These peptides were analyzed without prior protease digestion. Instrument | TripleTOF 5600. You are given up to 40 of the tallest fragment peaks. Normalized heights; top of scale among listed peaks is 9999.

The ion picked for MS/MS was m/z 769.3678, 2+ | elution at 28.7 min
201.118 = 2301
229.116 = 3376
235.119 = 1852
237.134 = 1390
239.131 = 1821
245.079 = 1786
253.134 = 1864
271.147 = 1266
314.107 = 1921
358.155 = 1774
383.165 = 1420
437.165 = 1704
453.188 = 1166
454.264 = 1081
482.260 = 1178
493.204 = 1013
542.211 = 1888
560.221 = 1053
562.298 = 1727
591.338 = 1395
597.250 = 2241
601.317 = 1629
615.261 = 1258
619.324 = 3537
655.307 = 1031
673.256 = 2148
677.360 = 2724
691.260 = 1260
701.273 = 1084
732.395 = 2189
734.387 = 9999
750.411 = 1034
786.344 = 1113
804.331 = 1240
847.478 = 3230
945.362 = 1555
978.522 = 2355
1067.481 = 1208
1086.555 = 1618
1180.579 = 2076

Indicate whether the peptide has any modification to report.
The answer is no.

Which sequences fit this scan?
DLEDSMIGPEVVHP [99%]

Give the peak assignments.
253.134 -> y2 | 677.360 -> y6 | 734.387 -> y7 | 847.478 -> y8 | 978.522 -> y9 | 1180.579 -> y11 | 655.307 -> y12++ | 229.116 -> b2 | 358.155 -> b3 | 560.221 -> b5 | 691.260 -> b6 | 804.331 -> b7 | 235.119 -> y2-H2O | 562.298 -> y5-H2O | 542.211 -> b5-H2O | 673.256 -> b6-H2O | 786.344 -> b7-H2O | 201.118 -> a2 | 237.134 -> internal VH | 245.079 -> internal ED

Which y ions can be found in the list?
y2, y6, y7, y8, y9, y11 and y12.

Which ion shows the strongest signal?
The peak at m/z 734.387 comes from y7, that is, the last 7 residues (GPEVVHP), charge 1+.

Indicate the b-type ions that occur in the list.
b2, b3, b5, b6 and b7.

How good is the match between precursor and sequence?
The computed m/z is 769.3638; the error is therefore +5.2 ppm.